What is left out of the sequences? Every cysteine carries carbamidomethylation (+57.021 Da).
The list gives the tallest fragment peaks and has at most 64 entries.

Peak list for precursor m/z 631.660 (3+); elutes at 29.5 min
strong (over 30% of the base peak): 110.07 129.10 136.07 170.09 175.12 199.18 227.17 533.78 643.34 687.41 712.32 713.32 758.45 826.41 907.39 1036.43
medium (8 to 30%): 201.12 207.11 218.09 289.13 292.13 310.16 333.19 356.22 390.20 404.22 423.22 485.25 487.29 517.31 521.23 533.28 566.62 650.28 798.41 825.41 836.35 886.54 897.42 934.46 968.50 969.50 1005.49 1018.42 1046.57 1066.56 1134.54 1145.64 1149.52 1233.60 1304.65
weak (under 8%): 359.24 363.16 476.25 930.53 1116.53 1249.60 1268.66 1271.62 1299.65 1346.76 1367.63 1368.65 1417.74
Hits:
  IAYQLAVEAESEQKWK	0.90
Mods: none
Elemental formula: C86H133N21O27
Calculated monoisotopic mass: 1891.9680 Da
Intensity explained: 21%
Protein match: Coatomer subunit beta' (COPB2, P35606)
Residues: 656-671
Protein's organism: Homo sapiens
Stretches of unproven order: I1-Q4, L5-A6, E10-E12, Q13-K14, W15-K16
Interpreted peaks:
* 129.10 = y_1-H2O
* 136.07 = Y immonium
* 333.19 = y_2
* 476.25 = b_4
* 643.34 = b_6-NH3
* 934.46 = y_7
* 1005.49 = y_8
* 1116.53 = y_9-H2O
* 1134.54 = y_9
* 1233.60 = y_10
* 1304.65 = b_12
* 1417.74 = y_12

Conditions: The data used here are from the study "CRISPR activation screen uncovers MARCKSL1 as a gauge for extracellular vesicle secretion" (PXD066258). Sample organism: Homo sapiens. The digesting enzyme was trypsin. MS2 fragmentation method: HCD.